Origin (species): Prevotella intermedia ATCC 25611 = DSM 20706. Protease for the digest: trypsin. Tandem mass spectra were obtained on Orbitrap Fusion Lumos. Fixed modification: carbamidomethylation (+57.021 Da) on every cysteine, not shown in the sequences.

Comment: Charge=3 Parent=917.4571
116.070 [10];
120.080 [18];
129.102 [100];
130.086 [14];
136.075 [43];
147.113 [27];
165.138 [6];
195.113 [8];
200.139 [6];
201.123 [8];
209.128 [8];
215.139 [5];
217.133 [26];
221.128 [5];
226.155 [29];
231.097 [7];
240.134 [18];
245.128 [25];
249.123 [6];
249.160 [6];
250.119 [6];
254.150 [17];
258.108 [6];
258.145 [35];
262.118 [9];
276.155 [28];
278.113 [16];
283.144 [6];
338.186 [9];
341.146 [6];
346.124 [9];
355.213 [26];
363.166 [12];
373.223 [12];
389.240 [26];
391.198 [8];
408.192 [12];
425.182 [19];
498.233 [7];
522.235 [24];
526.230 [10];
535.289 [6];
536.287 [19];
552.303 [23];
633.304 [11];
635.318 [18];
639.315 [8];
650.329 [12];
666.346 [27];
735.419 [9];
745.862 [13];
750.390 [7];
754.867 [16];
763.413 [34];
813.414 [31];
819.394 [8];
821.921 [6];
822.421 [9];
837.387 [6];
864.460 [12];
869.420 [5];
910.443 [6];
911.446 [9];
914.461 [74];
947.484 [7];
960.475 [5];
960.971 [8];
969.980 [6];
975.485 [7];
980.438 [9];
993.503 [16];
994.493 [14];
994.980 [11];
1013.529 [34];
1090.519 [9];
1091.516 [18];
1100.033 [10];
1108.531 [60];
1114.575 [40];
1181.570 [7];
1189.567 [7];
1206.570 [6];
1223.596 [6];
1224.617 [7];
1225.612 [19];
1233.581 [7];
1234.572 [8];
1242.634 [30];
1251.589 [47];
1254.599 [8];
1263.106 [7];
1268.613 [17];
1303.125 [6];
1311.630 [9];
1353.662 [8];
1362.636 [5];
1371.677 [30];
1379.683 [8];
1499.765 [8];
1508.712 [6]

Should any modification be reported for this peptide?
Yes: methylation on E10.

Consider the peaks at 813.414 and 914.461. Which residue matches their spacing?
Difference 101.047, in line with threonine (T) (residue mass 101.048).

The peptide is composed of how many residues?
Length: 22 residues.

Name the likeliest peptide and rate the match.
* KPFYNITEDE(me)KEQTVTFNYLEK: 90%

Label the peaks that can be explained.
| m/z | ion |
|---|---|
| 120.080 | Imm-F |
| 129.102 | y(1)-18 |
| 130.086 | y(1)-17 |
| 136.075 | Imm-Y |
| 147.113 | y(1) |
| 201.123 | internal TV |
| 209.128 | b(2)-17 |
| 215.139 | internal IT |
| 217.133 | internal PF-28 |
| 221.128 | internal TF-28 |
| 226.155 | b(2) |
| 231.097 | internal TE |
| 245.128 | internal PF |
| 249.123 | internal TF |
| 250.119 | internal YN-28 |
| 258.108 | internal EQ |
| 258.145 | y(2)-18 |
| 262.118 | internal FN |
| 276.155 | y(2) |
| 278.113 | internal YN |
| 346.124 | internal TED |
| 355.213 | b(3)-18 |
| 363.166 | internal TFN |
| 373.223 | b(3) |
| 389.240 | y(3) |
| 391.198 | internal YNI |
| 408.192 | internal PFY |
| 425.182 | internal FYN |
| 522.235 | internal PFYN |
| 526.230 | internal TFNY |
| 536.287 | b(4) |
| 552.303 | y(4) |
| 633.304 | b(5)-17 |
| 635.318 | internal PFYNI |
| 650.329 | b(5) |
| 666.346 | y(5) |
| 735.419 | a(6) |
| 745.862 | b(12)-18^2+ |
| 750.390 | y(12)^2+ |
| 754.867 | b(12)^2+ |
| 763.413 | b(6) |
| 813.414 | y(6) |
| 821.921 | y(13)^2+ |
| 822.421 | y(13)^2+ 13C |
| 864.460 | b(7) |
| 869.420 | b(14)^2+ |
| 910.443 | b(15)-17^2+ |
| 911.446 | p-18^3+ |
| 914.461 | y(7) |
| 960.475 | b(16)-18^2+ |
| 960.971 | b(16)-17^2+ |
| 975.485 | b(8)-18 |
| 993.503 | b(8) |
| 1013.529 | y(8) |
| 1090.519 | b(9)-18 |
| 1100.033 | b(18)^2+ |
| 1108.531 | b(9) |
| 1114.575 | y(9) |
| 1181.570 | b(19)^2+ |
| 1189.567 | y(19)^2+ |
| 1223.596 | a(10) |
| 1224.617 | y(10)-18 |
| 1225.612 | y(10)-17 |
| 1233.581 | b(10)-18 |
| 1234.572 | b(10)-17 |
| 1242.634 | y(10) |
| 1251.589 | b(10) |
| 1254.599 | y(20)-17^2+ |
| 1263.106 | y(20)^2+ |
| 1303.125 | y(21)-17^2+ |
| 1311.630 | y(21)^2+ |
| 1353.662 | y(11)-18 |
| 1371.677 | y(11) |
| 1379.683 | b(11) |
| 1499.765 | y(12) |

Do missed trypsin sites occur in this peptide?
1; cleavage was missed after K11.